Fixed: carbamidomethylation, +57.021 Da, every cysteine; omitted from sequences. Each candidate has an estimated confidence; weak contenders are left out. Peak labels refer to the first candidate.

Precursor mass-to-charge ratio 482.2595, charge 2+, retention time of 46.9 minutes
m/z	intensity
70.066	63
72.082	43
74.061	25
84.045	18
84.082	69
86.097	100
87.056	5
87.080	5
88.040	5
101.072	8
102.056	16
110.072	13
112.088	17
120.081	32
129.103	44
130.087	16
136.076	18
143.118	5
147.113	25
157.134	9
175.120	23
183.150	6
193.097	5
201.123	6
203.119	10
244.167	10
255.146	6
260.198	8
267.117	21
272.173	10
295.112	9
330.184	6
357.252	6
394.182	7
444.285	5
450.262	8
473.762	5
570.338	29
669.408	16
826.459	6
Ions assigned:
  175.12 y1+
  272.17 y2+
  570.34 y5+
  669.41 y6+
  295.11 b2+
  394.18 b3+
  255.15 y2-NH3+
  330.18 b3-CH4SO+
  267.12 a2+
  450.26 p-CH4SO++
  70.07 imm(P)
  72.08 imm(V)
  84.05 imm(Q-NH3)
  86.10 imm(L/I)
  101.07 imm(Q)
  112.09 imm(R-NH3)
  120.08 imm(F)
Proposed sequence: M(+15.99)FVGQIPR (very strong, 99%)
Modifications: oxidation on M1
Calculated monoisotopic mass: 962.5008 Da
Bond coverage: 4 of 7
Protein match: CUGBP Elav-like family member 2 (CELF2, O95319)
Position in protein: 42-49
Stretches of unproven order: M1-F2, G4-I6

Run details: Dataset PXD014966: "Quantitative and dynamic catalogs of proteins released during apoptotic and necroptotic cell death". The sample derives from Homo sapiens. The sample: time: 7 h; method: label-free. Enzyme: trypsin. How were the ions fragmented? By HCD.